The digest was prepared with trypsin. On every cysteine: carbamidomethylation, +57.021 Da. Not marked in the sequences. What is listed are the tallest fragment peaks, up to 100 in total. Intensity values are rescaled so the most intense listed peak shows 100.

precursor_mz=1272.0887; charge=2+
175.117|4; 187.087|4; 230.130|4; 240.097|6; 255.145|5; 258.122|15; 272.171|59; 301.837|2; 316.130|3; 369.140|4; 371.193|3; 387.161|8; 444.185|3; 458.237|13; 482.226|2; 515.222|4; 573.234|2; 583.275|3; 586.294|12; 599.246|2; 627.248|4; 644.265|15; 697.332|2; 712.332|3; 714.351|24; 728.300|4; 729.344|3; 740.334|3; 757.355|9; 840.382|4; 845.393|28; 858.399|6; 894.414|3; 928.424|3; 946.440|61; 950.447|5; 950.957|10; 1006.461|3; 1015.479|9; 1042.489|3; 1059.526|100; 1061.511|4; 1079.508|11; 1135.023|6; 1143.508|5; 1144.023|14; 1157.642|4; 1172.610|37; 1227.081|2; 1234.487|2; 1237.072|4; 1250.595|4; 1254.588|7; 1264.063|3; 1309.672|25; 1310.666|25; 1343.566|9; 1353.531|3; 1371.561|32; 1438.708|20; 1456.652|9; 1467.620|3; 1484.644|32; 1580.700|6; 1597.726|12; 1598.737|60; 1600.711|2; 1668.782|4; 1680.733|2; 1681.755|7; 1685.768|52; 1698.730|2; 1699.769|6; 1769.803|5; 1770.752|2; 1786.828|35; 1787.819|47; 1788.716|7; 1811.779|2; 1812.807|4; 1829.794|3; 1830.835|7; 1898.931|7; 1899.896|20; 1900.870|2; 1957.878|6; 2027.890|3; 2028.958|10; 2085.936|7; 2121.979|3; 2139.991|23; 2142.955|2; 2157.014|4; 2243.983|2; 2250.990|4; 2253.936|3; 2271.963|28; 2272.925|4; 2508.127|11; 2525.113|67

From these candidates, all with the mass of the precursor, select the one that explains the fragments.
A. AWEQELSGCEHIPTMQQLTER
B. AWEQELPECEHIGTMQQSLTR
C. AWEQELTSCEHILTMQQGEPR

C, i.e. AWEQELTSCEHILTMQQGEPR.

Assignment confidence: confident, 99%
Peak identities:
y1	175.117
a2	230.130
y2-NH3	255.145
b2	258.122
y2	272.171
int WE	316.130
int QEL	371.193
b3	387.161
int WEQ	444.185
y4	458.237
b4	515.222
y5	586.294
b5-NH3	627.248
b5	644.265
y6-NH3	697.332
y6	714.351
b6-NH3	740.334
b6	757.355
b7-H2O	840.382
y7	845.393
b7	858.399
y8-H2O	928.424
y8	946.440
y16++	950.447
y16++ isotope	950.957
y17-NH3++	1006.461
y9-NH3	1042.489
y9	1059.526
y19-NH3++	1135.023
y19++	1143.508
y10	1172.610
b10	1234.487
y11	1309.672
y11 isotope	1310.666
a11	1343.566
b11-H2O	1353.531
b11	1371.561
y12	1438.708
a12	1456.652
b12-NH3	1467.620
b12	1484.644
b13-NH3	1580.700
b13	1597.726
y13	1598.737
b14-NH3	1681.755
y14	1685.768
y15-NH3	1769.803
y15	1786.828
y15 isotope	1787.819
b15-H2O	1811.779
b15-NH3	1812.807
b15	1829.794
y16	1899.896
b16	1957.878
y17	2028.958
b17	2085.936
y18-NH3	2139.991
b18	2142.955
y18	2157.014
b19	2271.963